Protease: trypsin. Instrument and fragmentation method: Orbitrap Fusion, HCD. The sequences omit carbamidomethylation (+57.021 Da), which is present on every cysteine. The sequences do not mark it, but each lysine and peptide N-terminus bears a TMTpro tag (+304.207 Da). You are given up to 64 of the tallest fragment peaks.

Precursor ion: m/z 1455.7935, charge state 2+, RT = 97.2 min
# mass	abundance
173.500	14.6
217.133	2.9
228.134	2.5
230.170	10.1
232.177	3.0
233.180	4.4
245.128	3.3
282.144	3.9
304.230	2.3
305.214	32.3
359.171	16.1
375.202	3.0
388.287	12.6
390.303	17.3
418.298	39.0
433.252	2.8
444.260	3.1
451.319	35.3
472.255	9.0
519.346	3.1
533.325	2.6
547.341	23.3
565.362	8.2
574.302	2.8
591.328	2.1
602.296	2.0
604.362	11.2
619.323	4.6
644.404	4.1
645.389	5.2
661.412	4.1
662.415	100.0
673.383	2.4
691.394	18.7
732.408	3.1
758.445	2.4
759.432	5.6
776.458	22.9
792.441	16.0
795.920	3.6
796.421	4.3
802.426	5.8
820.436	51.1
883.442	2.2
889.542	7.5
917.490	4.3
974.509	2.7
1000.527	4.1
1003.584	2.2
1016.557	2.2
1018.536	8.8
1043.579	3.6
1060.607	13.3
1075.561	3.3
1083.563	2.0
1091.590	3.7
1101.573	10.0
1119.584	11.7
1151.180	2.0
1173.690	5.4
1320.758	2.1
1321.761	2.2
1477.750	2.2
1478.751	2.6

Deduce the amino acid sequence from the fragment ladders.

The precursor appears at m/z 1455.7935 with charge 2+; its neutral mass is 2909.572 Da.

y ladder from the C-terminus, baseline water + proton = 19.018:
y1 451.319: +432.301 = K(+304.21)
y2 565.362: +114.043 = N
y3 662.415: +97.053 = P
y4 776.458: +114.043 = N
y5 889.542: +113.084 = L/I
y6 1003.584: +114.042 = N
y7 1060.607: +57.023 = G
y8 1173.690: +113.083 = L/I
y9 1320.758: +147.068 = F
Interval from the last y ion to the full peptide (MH+): 1589.82 = an open gap

With a proton (1.007) as the starting point, the b ladder from the N-terminus reads:
b1 418.298: +417.291 = L/I with the terminal +304.21
b2 547.341: +129.043 = E
b3 604.362: +57.021 = G
b4 691.394: +87.032 = S
b5 820.436: +129.042 = E
b6 917.490: +97.054 = P
b7 1018.536: +101.046 = T
b8 1119.584: +101.048 = T
b(n) 1477.750: +358.166 = an open gap

Across the two ladders, b 1477.750 to the complement of y 1320.758: 113.08 = L/I

These singly charged ions give only part of the sequence: LEGSEPTT[358.166 Da]LFLGNLNPNK. Any L could be I.

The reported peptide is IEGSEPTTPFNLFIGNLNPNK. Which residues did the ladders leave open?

358.166 Da is PFN, whose residues add up to 358.164.
Its calculated mass is 2909.578 Da, and the precursor gives 2909.572.

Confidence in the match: 0.99
Peak assignments: 451.319 y(1), 565.362 y(2), 662.415 y(3), 776.458 y(4), 889.542 y(5), 1003.584 y(6), 1060.607 y(7), 1173.690 y(8), 1320.758 y(9), 418.298 b(1), 547.341 b(2), 604.362 b(3), 691.394 b(4), 820.436 b(5), 917.490 b(6), 1018.536 b(7), 1119.584 b(8), 1477.750 b(11), 644.404 y(3)-H2O, 645.389 y(3)-NH3, 758.445 y(4)-H2O, 759.432 y(4)-NH3, 1043.579 y(7)-NH3, 673.383 b(4)-H2O, 802.426 b(5)-H2O, 1000.527 b(7)-H2O, 1101.573 b(8)-H2O, 390.303 a(1), 519.346 a(2), 792.441 a(5), 1091.590 a(8), 217.133 internal-PF-CO, 228.134 internal-NL, 245.128 internal-PF, 359.171 internal-PFN, 375.202 internal-FNL, 472.255 internal-PFNL, 619.323 internal-PFNLF, 732.408 internal-PFNLFI, 305.214 cleaved tag, 1321.761 y(9) isotope, 1478.751 b(11) isotope